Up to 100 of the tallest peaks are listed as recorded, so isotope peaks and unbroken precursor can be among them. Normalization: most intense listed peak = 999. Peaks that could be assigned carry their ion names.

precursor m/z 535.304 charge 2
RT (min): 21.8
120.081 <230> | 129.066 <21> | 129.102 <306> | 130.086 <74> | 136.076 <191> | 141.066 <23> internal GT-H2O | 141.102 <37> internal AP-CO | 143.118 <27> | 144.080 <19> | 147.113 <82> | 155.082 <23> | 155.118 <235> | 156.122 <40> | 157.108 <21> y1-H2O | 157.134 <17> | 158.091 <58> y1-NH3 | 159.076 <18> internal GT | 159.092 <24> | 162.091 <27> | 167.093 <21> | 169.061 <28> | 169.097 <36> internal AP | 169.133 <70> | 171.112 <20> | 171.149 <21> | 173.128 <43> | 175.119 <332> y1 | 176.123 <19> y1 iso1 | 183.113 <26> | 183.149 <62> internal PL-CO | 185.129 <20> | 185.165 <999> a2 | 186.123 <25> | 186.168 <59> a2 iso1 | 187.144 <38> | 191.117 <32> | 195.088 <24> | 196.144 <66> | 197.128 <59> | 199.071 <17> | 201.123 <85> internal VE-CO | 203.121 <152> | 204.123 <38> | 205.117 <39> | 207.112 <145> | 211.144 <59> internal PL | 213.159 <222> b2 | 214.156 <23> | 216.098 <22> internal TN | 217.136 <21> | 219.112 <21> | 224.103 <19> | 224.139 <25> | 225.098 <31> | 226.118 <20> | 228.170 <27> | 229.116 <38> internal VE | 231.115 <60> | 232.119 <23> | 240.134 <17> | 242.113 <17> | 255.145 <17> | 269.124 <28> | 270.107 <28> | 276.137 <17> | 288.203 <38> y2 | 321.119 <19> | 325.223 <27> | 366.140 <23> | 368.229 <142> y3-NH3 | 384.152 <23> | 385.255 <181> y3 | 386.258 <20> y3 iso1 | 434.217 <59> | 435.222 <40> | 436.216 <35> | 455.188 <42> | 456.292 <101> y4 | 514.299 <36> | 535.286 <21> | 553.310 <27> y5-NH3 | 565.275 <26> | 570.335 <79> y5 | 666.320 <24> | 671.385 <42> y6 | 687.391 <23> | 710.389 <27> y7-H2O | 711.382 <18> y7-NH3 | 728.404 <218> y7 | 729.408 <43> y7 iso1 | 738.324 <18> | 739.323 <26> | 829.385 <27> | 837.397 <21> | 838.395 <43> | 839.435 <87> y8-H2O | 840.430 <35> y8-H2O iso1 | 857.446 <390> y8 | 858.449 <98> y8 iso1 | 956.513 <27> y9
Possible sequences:
* LVEGTNAPLR	near certain, 99%
PTMs: none | Chemical formula: C46H80N14O15 | Calculated monoisotopic mass: 1068.5928 Da | Bonds covered: 9 of 9 | Precursor neutral mass: 1068.593 Da

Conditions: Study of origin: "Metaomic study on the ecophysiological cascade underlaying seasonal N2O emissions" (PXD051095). Conditions of this sample: organism: wastewater treatment plant microbial community; extract: total protein, tryptic peptides. Proteolysis was carried out with trypsin. Instrument: Q Exactive Plus (fragmentation by HCD).